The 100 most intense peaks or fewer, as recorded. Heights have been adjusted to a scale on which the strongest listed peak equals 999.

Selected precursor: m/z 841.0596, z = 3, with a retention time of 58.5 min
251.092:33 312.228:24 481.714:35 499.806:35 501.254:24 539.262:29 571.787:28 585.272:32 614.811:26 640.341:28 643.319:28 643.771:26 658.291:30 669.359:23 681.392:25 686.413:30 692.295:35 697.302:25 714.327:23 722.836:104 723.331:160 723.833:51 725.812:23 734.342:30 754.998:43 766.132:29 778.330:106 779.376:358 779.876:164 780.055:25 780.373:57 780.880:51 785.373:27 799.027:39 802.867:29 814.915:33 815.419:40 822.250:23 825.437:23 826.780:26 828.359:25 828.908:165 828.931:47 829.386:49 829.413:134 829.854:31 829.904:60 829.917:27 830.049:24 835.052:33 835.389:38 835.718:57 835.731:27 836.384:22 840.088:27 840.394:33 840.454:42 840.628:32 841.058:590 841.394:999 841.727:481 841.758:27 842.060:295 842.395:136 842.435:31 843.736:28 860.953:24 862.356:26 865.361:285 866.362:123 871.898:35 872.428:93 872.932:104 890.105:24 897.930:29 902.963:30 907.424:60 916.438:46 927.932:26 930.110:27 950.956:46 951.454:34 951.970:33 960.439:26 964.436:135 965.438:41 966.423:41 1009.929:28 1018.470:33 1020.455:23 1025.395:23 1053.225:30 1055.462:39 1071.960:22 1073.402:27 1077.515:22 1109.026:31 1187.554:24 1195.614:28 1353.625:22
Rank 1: FYDQLNHHIFELVSSSDANER
Confidence: confident
Alternatives: none
Modifications: none; Molecular formula: C111H161N31O37; Theoretical neutral mass: 2520.1670 Da; Error: -4.0 ppm; Share of listed intensity explained: 71%; Backbone bonds with an ion: 8 of 20; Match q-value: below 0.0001; Protein match: Serine/threonine-protein kinase mTOR (MTOR, P42345); Position in protein: 63-83; Protein's organism: Homo sapiens
Peaks accounted for:
precursor+++ isotope: 841.394
precursor+++: 841.058
precursor+++ 2nd isotope: 841.727
b12++: 779.376
precursor+++ 3rd isotope: 842.060
y8+: 865.361
b13++: 828.908
b12++ isotope: 779.876
b11++ isotope: 723.331
y9+: 964.436
b13++ isotope: 829.413
y8+ isotope: 866.362
y7+: 778.330
b11++: 722.836
b14++ isotope: 872.932
b14++: 872.428
b15-NH3++: 907.424
b12++ 2nd isotope: 780.373
precursor-H2O+++ 2nd isotope: 835.718
b11++ 2nd isotope: 723.833
b12++ 3rd isotope: 780.880
b16-NH3++: 950.956
y9+ isotope: 965.438
b8+: 1055.462
precursor-H2O+++ isotope: 835.389
b16-NH3++ isotope: 951.454
precursor-H2O+++: 835.052
y10++: 539.262
precursor-H2O+++ 2nd isotope: 835.731
b13++ 2nd isotope: 829.917
y16++: 927.932
y20++: 1187.554
b11-NH3++: 714.327
y10+: 1077.515
y12+: 1353.625

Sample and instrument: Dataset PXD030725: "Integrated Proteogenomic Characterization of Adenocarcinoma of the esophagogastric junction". Origin (species): Homo sapiens. Sample details: material: esophagogastric junction tissue. Protein cleavage by trypsin. Mass spectrometer used: autoflex.